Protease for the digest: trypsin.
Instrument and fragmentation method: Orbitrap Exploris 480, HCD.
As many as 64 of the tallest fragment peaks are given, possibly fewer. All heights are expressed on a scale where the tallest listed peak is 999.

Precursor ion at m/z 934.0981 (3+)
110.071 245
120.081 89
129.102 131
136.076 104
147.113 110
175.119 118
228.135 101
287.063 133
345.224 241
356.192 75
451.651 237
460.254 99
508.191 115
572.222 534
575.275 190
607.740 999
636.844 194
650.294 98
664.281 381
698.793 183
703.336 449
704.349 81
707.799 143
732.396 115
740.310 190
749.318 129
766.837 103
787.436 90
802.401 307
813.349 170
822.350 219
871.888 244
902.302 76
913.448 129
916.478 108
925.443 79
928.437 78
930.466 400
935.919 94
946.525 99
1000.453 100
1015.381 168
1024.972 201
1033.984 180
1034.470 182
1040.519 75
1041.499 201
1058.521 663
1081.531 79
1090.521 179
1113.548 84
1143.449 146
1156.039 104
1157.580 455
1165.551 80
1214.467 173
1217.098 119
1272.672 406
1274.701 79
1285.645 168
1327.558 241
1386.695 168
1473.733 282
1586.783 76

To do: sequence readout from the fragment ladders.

Precursor neutral mass is 2799.272 Da (m/z 934.0981, charge state 3+).

Reading from the C-terminal end, the y series starts at water plus a proton (19.018):
y1 175.119: +156.101 = R
y3 345.224: +170.105 = a gap that fits A + V, or G + L/I (order open)
y4 460.254: +115.030 = D
y5 575.275: +115.021 = D
y6 703.336: +128.061 = Q
y7 802.401: +99.065 = V
y8 930.466: +128.065 = Q
y9 1058.521: +128.055 = Q
y10 1157.580: +99.059 = V
y11 1285.645: +128.065 = Q
y12 1386.695: +101.050 = T
y13 1473.733: +87.038 = S
From the end of the y ladder to the whole peptide (MH+): 1326.55 = an unresolved gap

b ions in order from the N-terminus, measured from a proton (1.007):
b2 287.063: +286.056 = a gap that fits C(+45.99) + H (order open)
b ion 902.302: +615.239 = an unresolved gap
b ion 1015.381: +113.079 = L/I
b ion 1143.449: +128.068 = Q
b ion 1214.467: +71.018 = A
b ion 1327.558: +113.091 = L/I

The steps fix (286.056 Da)(615.239 Da)LQALSTQVQQVQDD(170.105 Da)R, where a mass stands for residues that they leave open. Leu and Ile weigh the same, so both are written L.

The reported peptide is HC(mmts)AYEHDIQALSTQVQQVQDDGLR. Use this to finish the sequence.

The gap of 286.056 is HC(mmts), calculated 286.056.
The gap of 615.239 is AYEHD, calculated 615.229.
The gap of 170.105 is GL, calculated 170.106.
Its calculated mass is 2799.270 Da, and the precursor gives 2799.272.

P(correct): 99%
Identified fragments: 110.071 immonium H, 136.076 immonium Y, 175.119 y1, 228.135 internal QV, 287.063 b2, 345.224 y3, 356.192 internal QVQ, 451.651 b7^2, 460.254 y4, 508.191 b8^2, 572.222 b9^2, 575.275 y5, 607.740 b10^2, 664.281 b11^2, 698.793 b12-H2O^2, 703.336 y6, 707.799 b12^2, 749.318 b13-H2O^2, 802.401 y7, 813.349 b14-H2O^2, 822.350 b14^2, 871.888 b15^2, 902.302 b7, 913.448 y8-NH3, 930.466 y8, 935.919 b16^2, 1015.381 b8, 1040.519 y9-H2O, 1041.499 y9-NH3, 1058.521 y9, 1143.449 b9, 1157.580 y10, 1214.467 b10, 1285.645 y11, 1327.558 b11, 1386.695 y12, 1473.733 y13